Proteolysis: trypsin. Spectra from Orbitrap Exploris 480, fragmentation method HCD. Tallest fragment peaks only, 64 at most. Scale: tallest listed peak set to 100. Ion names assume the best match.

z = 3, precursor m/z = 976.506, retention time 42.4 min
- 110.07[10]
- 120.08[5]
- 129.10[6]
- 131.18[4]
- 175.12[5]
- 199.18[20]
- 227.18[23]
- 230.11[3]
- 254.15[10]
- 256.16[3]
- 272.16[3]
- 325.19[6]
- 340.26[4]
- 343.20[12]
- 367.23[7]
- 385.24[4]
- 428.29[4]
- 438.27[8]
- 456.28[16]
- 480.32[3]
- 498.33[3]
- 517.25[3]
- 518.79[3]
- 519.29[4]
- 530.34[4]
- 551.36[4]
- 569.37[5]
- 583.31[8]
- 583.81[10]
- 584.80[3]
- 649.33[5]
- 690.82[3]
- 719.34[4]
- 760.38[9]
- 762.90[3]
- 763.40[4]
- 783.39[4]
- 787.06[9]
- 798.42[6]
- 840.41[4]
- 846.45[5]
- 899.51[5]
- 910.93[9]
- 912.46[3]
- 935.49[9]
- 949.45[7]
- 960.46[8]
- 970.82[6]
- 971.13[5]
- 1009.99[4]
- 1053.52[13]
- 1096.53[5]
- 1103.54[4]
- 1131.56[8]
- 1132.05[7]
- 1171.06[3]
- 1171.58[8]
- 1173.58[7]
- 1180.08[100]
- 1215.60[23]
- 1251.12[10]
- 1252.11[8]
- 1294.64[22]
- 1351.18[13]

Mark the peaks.
175.12: y1 +R, 517.25: y4 +PNM, 935.49: y7 +YVR, 760.38: y13++, 910.93: y16++ +GED, 960.46: y17++ +V, 1009.99: y18++ +V, 1053.52: y19++ +S, 1131.56: y21++ +GV, 1180.08: y22++ +P, 1215.60: y23++ +A, 1251.12: y24++ +A, 1294.64: y25++ +S, 1351.18: y26++ +L, 227.18: b2 +LL, 340.26: b3 +L, 498.33: b5 +SA, 569.37: b6 +A, 1171.58: y22-NH3++, 480.32: b5-H2O, 551.36: b6-H2O, 199.18: a2, 230.11: int(SAA), 254.15: int(PGV), 256.16: int(VVG), 272.16: int(LSA), 325.19: int(APGV), 343.20: int(LSAA), 385.24: int(LLSA)

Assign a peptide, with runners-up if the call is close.
1. LLLSAAPGVSVVGEDLGCVPDYVRPNMR | 0.99

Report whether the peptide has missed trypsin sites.
The peptide contains none.

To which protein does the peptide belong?
4-alpha-glucanotransferase (Amuc_1621, B2ULZ7), residues 372 to 399.

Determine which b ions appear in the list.
b2, b3, b5 and b6.

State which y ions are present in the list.
y1, y4, y7, y13, y16, y17, y18, y19, y21, y22, y23, y24, y25 and y26.